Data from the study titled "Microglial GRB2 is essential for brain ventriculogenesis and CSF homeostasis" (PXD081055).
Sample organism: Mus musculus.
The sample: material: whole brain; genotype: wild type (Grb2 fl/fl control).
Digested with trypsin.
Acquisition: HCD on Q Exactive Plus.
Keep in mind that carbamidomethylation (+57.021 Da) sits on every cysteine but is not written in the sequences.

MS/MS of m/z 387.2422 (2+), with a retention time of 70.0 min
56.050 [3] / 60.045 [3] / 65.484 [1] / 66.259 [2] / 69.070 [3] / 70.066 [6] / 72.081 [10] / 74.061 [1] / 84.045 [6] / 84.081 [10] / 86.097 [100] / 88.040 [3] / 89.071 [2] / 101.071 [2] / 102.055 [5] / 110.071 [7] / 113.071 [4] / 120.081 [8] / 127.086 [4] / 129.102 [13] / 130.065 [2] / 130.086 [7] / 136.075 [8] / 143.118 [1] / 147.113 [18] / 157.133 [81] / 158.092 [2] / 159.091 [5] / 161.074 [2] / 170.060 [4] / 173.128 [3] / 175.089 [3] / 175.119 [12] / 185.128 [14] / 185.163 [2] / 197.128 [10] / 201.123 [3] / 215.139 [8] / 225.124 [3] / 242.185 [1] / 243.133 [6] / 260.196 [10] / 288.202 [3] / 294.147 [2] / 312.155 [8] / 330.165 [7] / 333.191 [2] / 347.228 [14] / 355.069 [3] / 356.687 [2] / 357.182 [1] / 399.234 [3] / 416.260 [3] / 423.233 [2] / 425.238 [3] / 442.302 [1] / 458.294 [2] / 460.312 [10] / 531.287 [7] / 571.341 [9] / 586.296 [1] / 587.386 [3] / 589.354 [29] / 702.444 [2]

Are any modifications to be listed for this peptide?
No, none.

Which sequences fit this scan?
AIELSLK (confidence 99%)

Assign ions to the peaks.
ion	m/z
immonium S	60.045
immonium E-H2O	84.045
immonium K-NH3	84.081
immonium L/I	86.097
immonium E	102.055
y1-H2O	129.102
y1-NH3	130.086
y1	147.113
a2	157.133
int. LS-CO	173.128
b2	185.128
int. LS	201.123
int. IE-CO	215.139
int. IE-H2O	225.124
y2-H2O	242.185
int. IE	243.133
y2	260.196
int. ELS-H2O	312.155
int. ELS	330.165
y3	347.228
y4-H2O	442.302
y4	460.312
y5-H2O	571.341
y5	589.354
y6	702.444

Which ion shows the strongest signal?
m/z 86.097 = immonium L/I; the immonium ion of leucine or isoleucine.